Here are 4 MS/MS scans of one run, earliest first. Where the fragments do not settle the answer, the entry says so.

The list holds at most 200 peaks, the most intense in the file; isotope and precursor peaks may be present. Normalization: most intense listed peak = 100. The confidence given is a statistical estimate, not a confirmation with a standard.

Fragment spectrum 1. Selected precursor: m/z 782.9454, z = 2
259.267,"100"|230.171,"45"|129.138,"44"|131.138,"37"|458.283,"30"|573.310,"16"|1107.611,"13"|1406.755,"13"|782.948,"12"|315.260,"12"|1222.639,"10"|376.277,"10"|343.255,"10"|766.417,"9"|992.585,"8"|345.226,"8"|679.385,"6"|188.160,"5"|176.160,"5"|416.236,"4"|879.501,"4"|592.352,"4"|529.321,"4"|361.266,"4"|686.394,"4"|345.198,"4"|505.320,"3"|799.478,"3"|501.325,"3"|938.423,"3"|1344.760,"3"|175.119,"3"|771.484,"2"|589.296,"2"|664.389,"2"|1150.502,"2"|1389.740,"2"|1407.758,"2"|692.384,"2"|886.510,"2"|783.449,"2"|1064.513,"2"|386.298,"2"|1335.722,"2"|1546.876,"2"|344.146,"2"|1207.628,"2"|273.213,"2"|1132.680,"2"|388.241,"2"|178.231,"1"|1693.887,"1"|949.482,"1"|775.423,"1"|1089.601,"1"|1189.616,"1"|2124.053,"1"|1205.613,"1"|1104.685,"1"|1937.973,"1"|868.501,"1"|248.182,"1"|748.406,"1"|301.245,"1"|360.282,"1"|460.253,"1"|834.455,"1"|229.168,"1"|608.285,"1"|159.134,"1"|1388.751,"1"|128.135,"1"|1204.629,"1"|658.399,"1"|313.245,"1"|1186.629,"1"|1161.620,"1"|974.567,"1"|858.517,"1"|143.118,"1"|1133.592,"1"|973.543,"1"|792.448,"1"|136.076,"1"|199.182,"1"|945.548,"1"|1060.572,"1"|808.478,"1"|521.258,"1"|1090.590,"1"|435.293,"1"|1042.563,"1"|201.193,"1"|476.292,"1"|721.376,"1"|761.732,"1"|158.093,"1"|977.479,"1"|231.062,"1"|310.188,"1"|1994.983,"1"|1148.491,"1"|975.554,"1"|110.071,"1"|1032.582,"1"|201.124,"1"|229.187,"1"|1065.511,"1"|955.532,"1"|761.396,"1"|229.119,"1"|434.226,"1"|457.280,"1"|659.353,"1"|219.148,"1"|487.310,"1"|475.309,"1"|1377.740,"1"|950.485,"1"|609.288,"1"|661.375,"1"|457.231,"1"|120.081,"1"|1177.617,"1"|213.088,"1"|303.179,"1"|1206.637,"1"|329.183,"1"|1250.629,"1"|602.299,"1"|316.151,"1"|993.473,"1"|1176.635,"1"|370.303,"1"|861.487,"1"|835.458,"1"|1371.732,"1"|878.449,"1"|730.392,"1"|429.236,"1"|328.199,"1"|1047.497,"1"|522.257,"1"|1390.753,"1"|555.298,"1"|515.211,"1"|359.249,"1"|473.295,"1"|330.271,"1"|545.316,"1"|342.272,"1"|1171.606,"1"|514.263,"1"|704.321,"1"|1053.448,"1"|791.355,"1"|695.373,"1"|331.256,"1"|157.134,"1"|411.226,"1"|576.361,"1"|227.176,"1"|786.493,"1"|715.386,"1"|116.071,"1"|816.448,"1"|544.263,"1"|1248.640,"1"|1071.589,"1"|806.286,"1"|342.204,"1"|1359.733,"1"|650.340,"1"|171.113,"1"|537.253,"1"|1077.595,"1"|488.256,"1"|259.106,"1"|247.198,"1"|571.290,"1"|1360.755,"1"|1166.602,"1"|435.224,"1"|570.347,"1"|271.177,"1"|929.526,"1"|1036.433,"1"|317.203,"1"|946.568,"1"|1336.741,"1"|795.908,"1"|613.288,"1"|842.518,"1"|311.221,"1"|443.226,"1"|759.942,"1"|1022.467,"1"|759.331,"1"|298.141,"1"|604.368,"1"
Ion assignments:
376.277: y(1) +K(+229.16)
505.320: y(2) +E
592.352: y(3) +S
679.385: y(4) +S
766.417: y(5) +S
879.501: y(6) +L
992.585: y(7) +L
1107.611: y(8) +D
1222.639: y(9) +N(+0.98)
343.255: b(1) +(+229.16)-I
458.283: b(2) +N(+0.98)
573.310: b(3) +D
686.394: b(4) +L
799.478: b(5) +L
886.510: b(6) +S
973.543: b(7) +S
1060.572: b(8) +S
1189.616: b(9) +E
359.249: y(1)-NH3
487.310: y(2)-H2O
661.375: y(4)-H2O
748.406: y(5)-H2O
861.487: y(6)-H2O
974.567: y(7)-H2O
975.554: y(7)-NH3
1089.601: y(8)-H2O
1090.590: y(8)-NH3
1204.629: y(9)-H2O
1205.613: y(9)-NH3
555.298: b(3)-H2O
868.501: b(6)-H2O
955.532: b(7)-H2O
1042.563: b(8)-H2O
1171.606: b(9)-H2O
315.260: a(1)
545.316: a(3)
658.399: a(4)
771.484: a(5)
858.517: a(6)
945.548: a(7)
1032.582: a(8)
1161.620: a(9)
782.948: precursor++
342.204: int DLL
344.146: int N(+0.98)DL
429.236: int DLLS
457.231: int N(+0.98)DLL
230.171: whole tag
128.135: tag reporter
129.138: tag reporter
131.138: tag reporter
783.449: precursor++ isotope
Call: (+229.16)-IN(+0.98)DLLSSSEK(+229.16) - near certain
Monoisotopic mass: 1563.8761 Da | Backbone bonds with an ion: 9 of 9 | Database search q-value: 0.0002

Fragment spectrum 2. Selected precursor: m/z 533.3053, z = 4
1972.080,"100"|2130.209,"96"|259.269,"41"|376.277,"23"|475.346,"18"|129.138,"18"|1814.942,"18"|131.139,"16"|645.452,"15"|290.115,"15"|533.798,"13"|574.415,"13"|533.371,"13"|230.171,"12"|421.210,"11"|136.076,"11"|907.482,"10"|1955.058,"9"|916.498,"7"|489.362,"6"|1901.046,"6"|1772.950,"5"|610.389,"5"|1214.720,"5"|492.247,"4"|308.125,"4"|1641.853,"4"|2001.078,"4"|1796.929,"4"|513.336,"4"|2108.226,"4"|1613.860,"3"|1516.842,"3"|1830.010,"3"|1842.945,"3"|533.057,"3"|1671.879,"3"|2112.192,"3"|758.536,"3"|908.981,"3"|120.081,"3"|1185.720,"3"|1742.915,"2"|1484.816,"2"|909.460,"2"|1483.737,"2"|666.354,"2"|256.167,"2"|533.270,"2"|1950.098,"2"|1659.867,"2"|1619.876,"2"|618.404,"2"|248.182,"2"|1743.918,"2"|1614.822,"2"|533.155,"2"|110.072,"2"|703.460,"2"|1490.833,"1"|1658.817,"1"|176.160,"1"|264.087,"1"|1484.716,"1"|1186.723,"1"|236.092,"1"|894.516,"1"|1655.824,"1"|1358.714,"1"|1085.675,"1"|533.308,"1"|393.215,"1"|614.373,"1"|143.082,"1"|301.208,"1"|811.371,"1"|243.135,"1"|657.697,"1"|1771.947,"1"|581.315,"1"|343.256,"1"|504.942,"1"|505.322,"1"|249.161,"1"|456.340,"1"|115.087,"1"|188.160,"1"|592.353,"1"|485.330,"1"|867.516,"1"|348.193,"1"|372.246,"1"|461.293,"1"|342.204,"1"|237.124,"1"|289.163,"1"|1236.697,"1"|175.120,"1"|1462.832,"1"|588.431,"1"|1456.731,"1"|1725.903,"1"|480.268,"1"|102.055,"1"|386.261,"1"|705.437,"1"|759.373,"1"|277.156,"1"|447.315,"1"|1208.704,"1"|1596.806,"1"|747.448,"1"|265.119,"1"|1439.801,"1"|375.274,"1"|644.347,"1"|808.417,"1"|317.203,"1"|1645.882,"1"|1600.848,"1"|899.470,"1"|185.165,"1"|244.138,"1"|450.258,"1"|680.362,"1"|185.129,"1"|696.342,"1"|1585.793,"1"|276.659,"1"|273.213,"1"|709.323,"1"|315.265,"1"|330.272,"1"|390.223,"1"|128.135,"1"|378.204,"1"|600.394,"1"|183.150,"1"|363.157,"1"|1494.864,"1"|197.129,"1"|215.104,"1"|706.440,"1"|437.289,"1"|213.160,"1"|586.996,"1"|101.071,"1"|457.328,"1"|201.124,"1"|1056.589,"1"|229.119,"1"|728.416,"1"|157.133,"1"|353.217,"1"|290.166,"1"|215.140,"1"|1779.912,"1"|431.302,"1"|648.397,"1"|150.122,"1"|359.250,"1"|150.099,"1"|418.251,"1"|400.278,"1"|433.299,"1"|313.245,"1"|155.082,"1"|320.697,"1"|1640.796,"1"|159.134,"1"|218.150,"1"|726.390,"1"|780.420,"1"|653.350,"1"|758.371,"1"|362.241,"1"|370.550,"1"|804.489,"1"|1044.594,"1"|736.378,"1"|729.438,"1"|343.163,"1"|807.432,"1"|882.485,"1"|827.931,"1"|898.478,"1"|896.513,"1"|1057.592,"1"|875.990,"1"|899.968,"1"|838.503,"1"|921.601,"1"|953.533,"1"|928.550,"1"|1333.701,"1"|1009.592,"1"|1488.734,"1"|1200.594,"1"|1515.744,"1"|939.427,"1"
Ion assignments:
376.277: y(1) +K(+229.16)
489.362: y(2) +I
618.404: y(3) +E
747.448: y(4) +E
894.516: y(5) +F
1516.842: y(8) +K(+229.16)NE(+21.98)
1645.882: y(9) +E
586.996: y(10)+++ +I
1830.010: y(11) +A
301.208: b(1) +(+229.16)-A
372.246: b(2) +A
485.330: b(3) +I
614.373: b(4) +E
1085.675: b(6) +K(+229.16)N
1236.697: b(7) +E(+21.98)
1641.853: b(10) +FEE
359.250: y(1)-NH3
600.394: y(3)-H2O
729.438: y(4)-H2O
273.213: a(1)
1208.704: a(7)
1613.860: a(10)
533.308: precursor++++
2130.209: precursor
102.055: immonium E
120.081: immonium F
230.171: whole tag
128.135: tag reporter
129.138: tag reporter
131.139: tag reporter
Call: (+229.16)-AAIEK(+229.16)NEFEEIK(+229.16) plus a sodium ion in place of a proton (+21.982 Da), site not determined - toss-up

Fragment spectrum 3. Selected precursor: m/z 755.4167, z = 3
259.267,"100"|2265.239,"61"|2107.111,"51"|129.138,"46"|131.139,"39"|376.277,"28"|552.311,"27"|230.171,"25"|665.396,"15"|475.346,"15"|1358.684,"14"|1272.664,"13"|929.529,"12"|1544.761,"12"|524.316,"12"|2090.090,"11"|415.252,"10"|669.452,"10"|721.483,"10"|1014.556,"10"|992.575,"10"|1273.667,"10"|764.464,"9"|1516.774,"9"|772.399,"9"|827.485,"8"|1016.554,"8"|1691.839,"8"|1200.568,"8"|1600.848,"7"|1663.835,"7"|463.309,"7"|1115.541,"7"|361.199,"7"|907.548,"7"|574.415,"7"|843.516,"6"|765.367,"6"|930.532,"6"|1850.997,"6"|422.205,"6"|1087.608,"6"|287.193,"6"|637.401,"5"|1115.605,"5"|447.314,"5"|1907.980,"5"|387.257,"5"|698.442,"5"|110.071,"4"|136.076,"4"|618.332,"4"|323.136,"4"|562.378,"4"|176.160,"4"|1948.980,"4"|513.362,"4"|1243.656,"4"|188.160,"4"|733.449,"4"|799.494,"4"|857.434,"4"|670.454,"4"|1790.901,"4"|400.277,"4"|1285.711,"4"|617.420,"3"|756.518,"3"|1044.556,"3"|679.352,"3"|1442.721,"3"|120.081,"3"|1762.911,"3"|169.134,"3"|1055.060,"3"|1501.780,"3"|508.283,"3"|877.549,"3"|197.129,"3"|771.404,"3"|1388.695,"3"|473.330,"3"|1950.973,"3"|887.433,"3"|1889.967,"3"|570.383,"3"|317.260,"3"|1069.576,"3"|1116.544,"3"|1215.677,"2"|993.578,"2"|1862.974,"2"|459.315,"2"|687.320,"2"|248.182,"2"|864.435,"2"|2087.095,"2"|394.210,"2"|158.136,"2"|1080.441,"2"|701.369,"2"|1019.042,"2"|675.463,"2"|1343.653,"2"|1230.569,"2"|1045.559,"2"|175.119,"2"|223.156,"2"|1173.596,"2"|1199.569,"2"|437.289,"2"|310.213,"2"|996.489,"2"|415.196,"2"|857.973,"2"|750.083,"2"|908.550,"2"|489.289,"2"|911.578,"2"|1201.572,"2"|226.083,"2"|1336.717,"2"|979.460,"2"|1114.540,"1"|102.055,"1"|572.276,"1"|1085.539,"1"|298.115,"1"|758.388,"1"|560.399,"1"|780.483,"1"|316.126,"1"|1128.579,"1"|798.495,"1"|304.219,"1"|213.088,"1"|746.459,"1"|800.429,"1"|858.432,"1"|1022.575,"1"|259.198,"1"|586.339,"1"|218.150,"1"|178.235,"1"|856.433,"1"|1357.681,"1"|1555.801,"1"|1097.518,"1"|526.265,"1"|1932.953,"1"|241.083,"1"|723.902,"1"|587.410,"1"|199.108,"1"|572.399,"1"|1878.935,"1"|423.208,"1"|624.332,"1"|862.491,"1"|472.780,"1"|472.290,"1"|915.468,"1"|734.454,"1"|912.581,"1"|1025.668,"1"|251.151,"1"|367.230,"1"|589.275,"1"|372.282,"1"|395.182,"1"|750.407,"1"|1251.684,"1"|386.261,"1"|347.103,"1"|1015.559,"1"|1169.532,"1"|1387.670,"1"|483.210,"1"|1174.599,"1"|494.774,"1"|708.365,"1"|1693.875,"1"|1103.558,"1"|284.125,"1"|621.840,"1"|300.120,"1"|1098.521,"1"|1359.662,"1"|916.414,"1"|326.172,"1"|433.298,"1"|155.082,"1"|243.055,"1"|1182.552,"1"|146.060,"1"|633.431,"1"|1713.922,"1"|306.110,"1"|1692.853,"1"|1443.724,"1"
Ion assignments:
376.277: y(1) +K(+229.16)
475.346: y(2) +V
574.415: y(3) +V
721.483: y(4) +F
907.548: y(6) +GE
1044.556: y(7) +D(+21.98)
1173.596: y(8) +E
1272.664: y(9) +V
800.429: y(12)++ +VLD
287.193: b(1) +(+229.16)-G
415.252: b(2) +Q
552.311: b(3) +H
665.396: b(4) +I
764.464: b(5) +V
877.549: b(6) +L
992.575: b(7) +D
679.352: b(10)++ +VED(+21.98)
746.459: b(5)-H2O
259.198: a(1)
387.257: a(2)
524.316: a(3)
637.401: a(4)
102.055: immonium E
110.071: immonium H
120.081: immonium F
230.171: whole tag
129.138: tag reporter
131.139: tag reporter
908.550: y(6) isotope
993.578: b(7) isotope
1045.559: y(7) isotope
1174.599: y(8) isotope
1273.667: y(9) isotope
Call: (+229.16)-GQHIVLDVEDGEFVVK(+229.16) + a sodium ion in place of a proton (+21.982 Da) (site open) - very likely

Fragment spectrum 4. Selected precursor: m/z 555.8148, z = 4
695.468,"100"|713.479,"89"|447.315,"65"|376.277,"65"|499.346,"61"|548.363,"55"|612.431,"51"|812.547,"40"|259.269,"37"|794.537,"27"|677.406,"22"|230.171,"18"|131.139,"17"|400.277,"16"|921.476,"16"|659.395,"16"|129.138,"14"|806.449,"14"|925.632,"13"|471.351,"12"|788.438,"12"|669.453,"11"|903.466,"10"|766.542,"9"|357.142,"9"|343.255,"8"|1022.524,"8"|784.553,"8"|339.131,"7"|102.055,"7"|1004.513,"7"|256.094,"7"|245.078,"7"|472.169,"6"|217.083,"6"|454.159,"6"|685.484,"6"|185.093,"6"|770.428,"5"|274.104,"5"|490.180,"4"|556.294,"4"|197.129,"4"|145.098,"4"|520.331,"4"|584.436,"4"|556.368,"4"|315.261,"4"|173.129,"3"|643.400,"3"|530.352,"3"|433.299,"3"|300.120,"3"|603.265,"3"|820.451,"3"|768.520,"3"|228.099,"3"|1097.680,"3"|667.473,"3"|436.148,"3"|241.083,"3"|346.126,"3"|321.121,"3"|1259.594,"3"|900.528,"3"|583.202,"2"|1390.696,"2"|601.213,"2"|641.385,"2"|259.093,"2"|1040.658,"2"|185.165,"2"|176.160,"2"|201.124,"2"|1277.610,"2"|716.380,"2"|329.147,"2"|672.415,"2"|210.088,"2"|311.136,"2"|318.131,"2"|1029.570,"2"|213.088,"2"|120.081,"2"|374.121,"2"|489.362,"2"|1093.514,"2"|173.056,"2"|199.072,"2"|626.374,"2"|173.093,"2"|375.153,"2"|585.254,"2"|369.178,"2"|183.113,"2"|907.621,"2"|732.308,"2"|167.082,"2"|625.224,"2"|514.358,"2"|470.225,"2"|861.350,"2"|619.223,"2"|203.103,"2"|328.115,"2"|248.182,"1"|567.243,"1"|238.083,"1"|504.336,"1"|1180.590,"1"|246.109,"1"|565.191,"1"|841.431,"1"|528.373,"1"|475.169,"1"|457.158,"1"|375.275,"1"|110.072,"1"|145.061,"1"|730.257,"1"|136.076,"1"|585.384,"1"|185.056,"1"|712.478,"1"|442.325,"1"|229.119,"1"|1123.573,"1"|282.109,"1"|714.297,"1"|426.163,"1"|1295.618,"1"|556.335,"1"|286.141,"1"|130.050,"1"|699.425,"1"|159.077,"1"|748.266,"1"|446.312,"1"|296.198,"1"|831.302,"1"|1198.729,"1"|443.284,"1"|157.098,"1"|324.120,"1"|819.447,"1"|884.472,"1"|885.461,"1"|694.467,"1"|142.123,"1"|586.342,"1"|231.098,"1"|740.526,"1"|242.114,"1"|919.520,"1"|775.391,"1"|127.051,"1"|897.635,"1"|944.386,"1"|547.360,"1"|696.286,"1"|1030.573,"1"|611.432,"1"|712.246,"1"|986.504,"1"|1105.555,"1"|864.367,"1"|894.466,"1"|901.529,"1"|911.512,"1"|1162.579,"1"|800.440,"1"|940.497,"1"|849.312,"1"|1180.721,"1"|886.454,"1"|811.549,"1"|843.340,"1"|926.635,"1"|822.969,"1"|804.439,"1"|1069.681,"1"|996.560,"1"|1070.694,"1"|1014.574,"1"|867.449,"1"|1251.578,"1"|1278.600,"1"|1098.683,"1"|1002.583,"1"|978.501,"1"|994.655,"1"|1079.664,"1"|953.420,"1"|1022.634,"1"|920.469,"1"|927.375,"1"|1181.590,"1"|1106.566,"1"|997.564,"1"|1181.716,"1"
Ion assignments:
376.277: y(1) +K(+229.16)
447.315: y(2) +A
548.363: y(3) +T
677.406: y(4) +E
806.449: y(5) +E
921.476: y(6) +D
1022.524: y(7) +T
1123.573: y(8) +T
1180.590: y(9) +G
1295.618: y(10) +N(+0.98)
343.255: b(1) +(+229.16)-I
400.277: b(2) +G
499.346: b(3) +V
612.431: b(4) +L
713.479: b(5) +T
812.547: b(6) +V
925.632: b(7) +L
1040.658: b(8) +N(+0.98)
1097.680: b(9) +G
1198.729: b(10) +T
530.352: y(3)-H2O
659.395: y(4)-H2O
788.438: y(5)-H2O
903.466: y(6)-H2O
1004.513: y(7)-H2O
1105.555: y(8)-H2O
1162.579: y(9)-H2O
1277.610: y(10)-H2O
1390.696: y(11)-H2O
695.468: b(5)-H2O
794.537: b(6)-H2O
907.621: b(7)-H2O
1079.664: b(9)-H2O
1180.721: b(10)-H2O
315.261: a(1)
471.351: a(3)
584.436: a(4)
685.484: a(5)
784.553: a(6)
897.635: a(7)
1069.681: a(9)
145.061: int N(+0.98)G-CO
145.098: int TA-CO
157.098: int GV
159.077: int GT
173.056: int N(+0.98)G
173.093: int TA
173.129: int TV-CO
183.113: int TV-H2O
185.093: int TT-H2O
199.072: int TD-H2O
201.124: int TV
203.103: int TT
213.088: int ET-H2O
217.083: int TD
229.119: int LN(+0.98)
231.098: int ET
241.083: int EE-H2O
245.078: int DE
256.094: int N(+0.98)GT-H2O
259.093: int EE
274.104: int N(+0.98)GT
286.141: int LN(+0.98)G
300.120: int TTD-H2O
318.131: int TTD
328.115: int TDE-H2O
346.126: int TDE
374.121: int DEE
375.153: int N(+0.98)GTT
475.169: int TDEE
102.055: immonium E
230.171: whole tag
129.138: tag reporter
131.139: tag reporter
926.635: b(7) isotope
1098.683: b(9) isotope
1106.566: y(8)-H2O isotope
1181.590: y(9) isotope
1181.716: b(10)-H2O isotope
Call: (+229.16)-IGVLTVLN(+0.98)GTTDEETAK(+229.16) - near certain
Monoisotopic mass: 2219.2302 Da | Backbone bonds with an ion: 16 of 16 | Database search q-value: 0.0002

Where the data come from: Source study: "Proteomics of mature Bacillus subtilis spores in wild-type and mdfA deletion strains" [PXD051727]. The biological material was derived from Bacillus subtilis PY79. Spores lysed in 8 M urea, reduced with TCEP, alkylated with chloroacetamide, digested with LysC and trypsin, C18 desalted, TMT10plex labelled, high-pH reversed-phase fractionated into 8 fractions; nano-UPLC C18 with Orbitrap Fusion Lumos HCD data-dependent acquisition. Conditions of this sample: strain: PY79; material: mature spores; extract: high pH reversed-phase peptide fraction; fraction: 3. The sample was digested using trypsin.